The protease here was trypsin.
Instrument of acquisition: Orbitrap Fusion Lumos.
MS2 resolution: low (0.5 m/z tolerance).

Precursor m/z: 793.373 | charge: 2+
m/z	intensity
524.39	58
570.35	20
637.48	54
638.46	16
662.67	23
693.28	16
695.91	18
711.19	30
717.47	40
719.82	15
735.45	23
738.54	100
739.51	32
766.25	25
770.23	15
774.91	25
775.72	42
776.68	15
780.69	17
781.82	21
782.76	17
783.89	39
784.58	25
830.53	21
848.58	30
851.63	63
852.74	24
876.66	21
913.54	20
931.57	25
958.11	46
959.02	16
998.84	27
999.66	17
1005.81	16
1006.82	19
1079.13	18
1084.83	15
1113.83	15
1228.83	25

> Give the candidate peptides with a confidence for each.
- EDLDDFLTLDAYR - confident

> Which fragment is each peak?
y4 (524.39), b5-H2O (570.35), y5 (637.48), y5+i (638.46), b6-H2O (717.47), b6 (735.45), y6 (738.54), y6+i (739.51), p-H2O²⁺ (783.89), b7-H2O (830.53), b7 (848.58), y7 (851.63), y7+i (852.74), b8-H2O (931.57), y9 (1113.83), y10 (1228.83)

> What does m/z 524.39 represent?
The peak at m/z 524.39 comes from y4, that is, the last 4 residues (DAYR), charge 1+.

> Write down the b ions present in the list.
b6 and b7.